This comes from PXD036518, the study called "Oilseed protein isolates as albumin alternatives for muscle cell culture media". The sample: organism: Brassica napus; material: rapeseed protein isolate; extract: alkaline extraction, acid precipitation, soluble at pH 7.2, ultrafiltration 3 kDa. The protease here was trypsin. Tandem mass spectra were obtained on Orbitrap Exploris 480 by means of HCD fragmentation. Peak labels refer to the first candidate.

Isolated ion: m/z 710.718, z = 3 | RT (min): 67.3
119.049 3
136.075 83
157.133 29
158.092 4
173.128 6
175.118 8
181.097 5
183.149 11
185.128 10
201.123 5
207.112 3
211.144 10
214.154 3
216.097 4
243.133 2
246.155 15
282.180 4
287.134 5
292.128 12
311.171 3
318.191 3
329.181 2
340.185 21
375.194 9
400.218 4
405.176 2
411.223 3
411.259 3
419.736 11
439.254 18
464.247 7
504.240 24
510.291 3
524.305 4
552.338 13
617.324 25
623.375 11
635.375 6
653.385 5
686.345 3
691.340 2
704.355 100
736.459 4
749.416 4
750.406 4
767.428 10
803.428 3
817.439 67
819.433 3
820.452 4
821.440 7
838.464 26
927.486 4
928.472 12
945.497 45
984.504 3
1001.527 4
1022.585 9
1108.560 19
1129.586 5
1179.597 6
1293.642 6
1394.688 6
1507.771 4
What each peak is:
| m/z | ion |
|---|---|
| 175.118 | y1+ |
| 246.155 | y2+ |
| 375.194 | y3+ |
| 504.240 | y4+ |
| 617.324 | y5+ |
| 704.355 | y6+ |
| 817.439 | y7+ |
| 945.497 | y8+ |
| 1108.560 | y9+ |
| 1179.597 | y10+ |
| 1293.642 | y11+ |
| 1394.688 | y12+ |
| 1507.771 | y13+ |
| 185.128 | b2+ |
| 282.180 | b3+ |
| 524.305 | b5+ |
| 623.375 | b6+ |
| 736.459 | b7+ |
| 1022.585 | b10+ |
| 158.092 | y1-NH3+ |
| 686.345 | y6-H2O+ |
| 400.218 | y7-H2O++ |
| 927.486 | y8-H2O+ |
| 928.472 | y8-NH3+ |
| 464.247 | y8-H2O++ |
| 157.133 | a2+ |
| 173.128 | int(IS-CO) |
| 183.149 | int(LP-CO) |
| 201.123 | int(IS) |
| 211.144 | int(LP) |
| 216.097 | int(TN) |
| 243.133 | int(LE) |
| 287.134 | int(TNA) |
| 292.128 | int(YQ) |
| 311.171 | int(LTN-H2O) |
| 329.181 | int(LTN) |
| 340.185 | int(PLE) |
| 439.254 | int(PLEV) |
| 552.338 | int(PLEVL) |
| 653.385 | int(PLEVLT) |
| 136.075 | Imm-Y |
Sequence: ALPLEVLTNAYQISLEEAR
Match confidence: confident, 99%
Modified residues: none
Intensity explained: 84%
Bond coverage: 16 of 18
Neutral mass: 2129.132 Da
Order not shown by the fragments: A1-L2, L4-E5